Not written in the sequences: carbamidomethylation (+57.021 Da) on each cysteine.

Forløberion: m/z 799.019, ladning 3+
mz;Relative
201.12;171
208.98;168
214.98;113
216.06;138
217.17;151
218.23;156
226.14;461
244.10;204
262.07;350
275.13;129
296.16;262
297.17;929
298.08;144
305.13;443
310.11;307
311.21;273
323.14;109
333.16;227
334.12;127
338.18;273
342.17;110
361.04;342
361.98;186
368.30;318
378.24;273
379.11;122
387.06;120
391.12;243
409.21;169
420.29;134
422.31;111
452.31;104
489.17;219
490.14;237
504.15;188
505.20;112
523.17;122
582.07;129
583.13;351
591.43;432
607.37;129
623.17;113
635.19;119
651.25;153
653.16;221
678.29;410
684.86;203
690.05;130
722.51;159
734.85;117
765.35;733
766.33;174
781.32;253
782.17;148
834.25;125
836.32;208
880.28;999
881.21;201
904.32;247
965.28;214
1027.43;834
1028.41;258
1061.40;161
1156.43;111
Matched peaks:
262.07	y2 +SR
391.12	y3 +E
504.15	y4 +I
591.43	y5 +S
678.29	y6 +S
765.35	y7 +S
880.28	y8 +D
1027.43	y9 +F
1156.43	y10 +E
201.12	b2 +VT
651.25	b6
836.32	b8 +AN
684.86	b12(2+)
244.10	y2-18
296.16	b3-18 or y5(2+)
766.33	y7 M+1
881.21	y8 M+1
1028.41	y9 M+1
Possible sequences: {"VTIAEHANECNEFDSSSIESR": "99%"}
PTMs: only the fixed ones
Molecular formula: C97H151N29O40S
Matched intensity: 39%
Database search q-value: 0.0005
Source protein: Putative carboxypeptidase YocD (yocD, O35046)
Residues: 43-63
Precursor neutral mass: 2394.035 Da
Residues whose order the peaks leave open: V1-T2, I3-H6, A7-N8, E9-N11, S20-R21

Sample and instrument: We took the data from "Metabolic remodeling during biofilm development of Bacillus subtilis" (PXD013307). The material is from Bacillus subtilis subsp. subtilis NCIB 3610 = ATCC 6051 = DSM 10. Conditions of this sample: strain: NCIB 3610; material: pellicle biofilm cells; time: 28 h. Protease: trypsin. Which fragmentation method? HCD. Fragments were measured at unit resolution, so match them within 0.5 m/z.